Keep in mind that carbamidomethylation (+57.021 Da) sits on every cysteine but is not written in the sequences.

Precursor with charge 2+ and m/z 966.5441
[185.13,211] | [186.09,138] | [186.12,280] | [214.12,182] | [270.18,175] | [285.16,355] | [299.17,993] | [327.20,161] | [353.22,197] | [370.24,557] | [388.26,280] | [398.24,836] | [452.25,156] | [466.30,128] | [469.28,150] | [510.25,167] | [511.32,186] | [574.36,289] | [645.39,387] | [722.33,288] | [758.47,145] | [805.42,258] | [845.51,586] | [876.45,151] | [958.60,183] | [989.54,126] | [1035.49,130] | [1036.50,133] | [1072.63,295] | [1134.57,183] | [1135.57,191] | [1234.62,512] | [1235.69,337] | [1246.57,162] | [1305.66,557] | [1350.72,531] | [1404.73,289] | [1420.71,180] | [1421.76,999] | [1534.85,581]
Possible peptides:
  IANVLADYNISIASVLQK, 0.99
Mods: none
Formula: C87H146N22O27
Monoisotopic mass: 1931.0728 Da
Precursor mass error: +0.4 ppm
Bond coverage: 13 of 17
Protein match: Homoserine dehydrogenase (thrA, O67677)
Measured neutral mass: 1931.074 Da
Order taken from the database: I1-A2, S14-V15, L16-K18
Fragment matches: 1421.76 is y13; 299.17 is b3; 398.24 is b4; 845.51 is y8; 1534.85 is y14; 370.24 is y3-H2O; 1350.72 is y12; 645.39 is y6; 285.16 is internal-ANV; 1235.69 is y11; 1072.63 is y10; 1404.73 is y13-NH3; 574.36 is y5; 186.12 is internal-NV-CO; 388.26 is y3; 185.13 is b2; 511.32 is b5; 958.60 is y9; 214.12 is internal-NV; 327.20 is internal-NVL; 758.47 is y7; 186.09 is internal-AN

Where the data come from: The sample was sourced from Aquifex aeolicus. Recorded for this sample: strain: VF5; material: cells; medium: SME mineral medium with thiosulfate under H2/CO2; time: late exponential phase; extract: total protein extract (5% SDS), S-Trap digestion. The proteins underwent trypsin digestion. Recorded with HCD fragmentation (instrument: Q Exactive).